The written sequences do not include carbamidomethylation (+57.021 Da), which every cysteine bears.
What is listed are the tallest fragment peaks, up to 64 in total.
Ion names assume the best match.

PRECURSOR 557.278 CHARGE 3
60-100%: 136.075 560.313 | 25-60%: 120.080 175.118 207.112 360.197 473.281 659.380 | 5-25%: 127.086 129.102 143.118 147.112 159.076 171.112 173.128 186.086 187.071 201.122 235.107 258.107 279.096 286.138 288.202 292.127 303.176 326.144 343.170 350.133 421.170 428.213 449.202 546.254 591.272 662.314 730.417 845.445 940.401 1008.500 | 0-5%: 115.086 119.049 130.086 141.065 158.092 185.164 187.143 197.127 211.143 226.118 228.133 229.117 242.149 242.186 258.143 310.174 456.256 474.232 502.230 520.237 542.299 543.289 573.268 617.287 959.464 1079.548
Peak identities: y1 +R 175.118, y2 +Q 303.176, y3 +G 360.197, y4 +L 473.281, y5 +S 560.313, y6 +V 659.380, y7 +A 730.417, y8 +D 845.445, y9 +Y 1008.500, y10 +A 1079.548, b2 +AY 235.107, b3 +G 292.127, b5 +LD 520.237, b6 +A 591.272, b7 +A 662.314, b9 +YD 940.401, y1-17 158.092, y3-17 343.170, y4-17 456.256, y5-18 542.299, y5-17 543.289, b5-18 502.230, b6-18 573.268, a2 207.112, internal GL-28 143.118, internal DA-28 159.076, internal GL 171.112, internal SL-28 173.128, internal GQ 186.086, internal DA 187.071, internal SL 201.122, internal LD 229.117, internal DAA 258.107, internal AVS 258.143, internal YD 279.096, internal GLD 286.138, internal AYD 350.133, internal DAAY 421.170, internal YGLD 449.202, imm(Y) 136.075
Best candidate: AYGLDAAYDAVSLGQR - 0.99
Molecular formula: C73H112N20O25 | Monoisotopic mass: 1668.8107 Da | Matched intensity: 80% | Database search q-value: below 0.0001 | Protein match: Thioredoxin domain-containing protein (PHATRDRAFT_38534, B7G651) | Protein's organism: Phaeodactylum tricornutum | Observed mass: 1668.812 Da | Residues whose order the peaks leave open: A1-Y2, L4-D5

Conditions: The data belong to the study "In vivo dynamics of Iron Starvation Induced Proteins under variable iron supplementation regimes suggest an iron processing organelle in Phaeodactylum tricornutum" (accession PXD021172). This one is from Phaeodactylum tricornutum. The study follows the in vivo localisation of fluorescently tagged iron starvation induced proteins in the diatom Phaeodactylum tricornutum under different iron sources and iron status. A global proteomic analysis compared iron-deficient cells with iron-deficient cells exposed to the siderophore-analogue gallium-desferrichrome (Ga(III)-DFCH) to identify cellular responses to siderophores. Experimental condition: material: cells. Enzyme used for proteolysis: trypsin. Note that the instrument was Q Exactive Plus.